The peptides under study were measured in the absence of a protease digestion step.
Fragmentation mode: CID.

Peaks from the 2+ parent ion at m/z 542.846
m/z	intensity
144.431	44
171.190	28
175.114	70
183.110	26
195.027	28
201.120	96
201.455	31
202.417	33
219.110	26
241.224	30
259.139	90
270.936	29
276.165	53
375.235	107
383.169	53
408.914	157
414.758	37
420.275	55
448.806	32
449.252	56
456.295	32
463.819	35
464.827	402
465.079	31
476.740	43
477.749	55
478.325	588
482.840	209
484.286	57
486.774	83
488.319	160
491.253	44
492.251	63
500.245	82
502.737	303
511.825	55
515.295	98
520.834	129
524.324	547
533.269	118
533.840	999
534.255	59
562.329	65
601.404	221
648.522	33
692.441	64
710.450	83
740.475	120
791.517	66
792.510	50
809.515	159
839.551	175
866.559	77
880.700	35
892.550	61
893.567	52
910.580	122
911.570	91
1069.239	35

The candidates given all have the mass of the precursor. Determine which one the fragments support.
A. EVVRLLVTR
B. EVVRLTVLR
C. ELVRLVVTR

Best fit: A
b and y ions matched: 9 for A, 5 for B and 6 for C.

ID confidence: 99%
Interpreted peaks:
276.165 → y2 +TR
375.235 → y3 +V
488.319 → y4 +L
601.404 → y5 +L
478.325 → y8(2+) +VVR
484.286 → b4
710.450 → b6 +LL
809.515 → b7 +V
910.580 → b8 +T
259.139 → y2-NH3
740.475 → y6-NH3
839.551 → y7-NH3
420.275 → y7-NH3(2+)
692.441 → b6-H2O
791.517 → b7-H2O
792.510 → b7-NH3
892.550 → b8-H2O
201.120 → a2
456.295 → a4
533.840 → p-H2O(2+)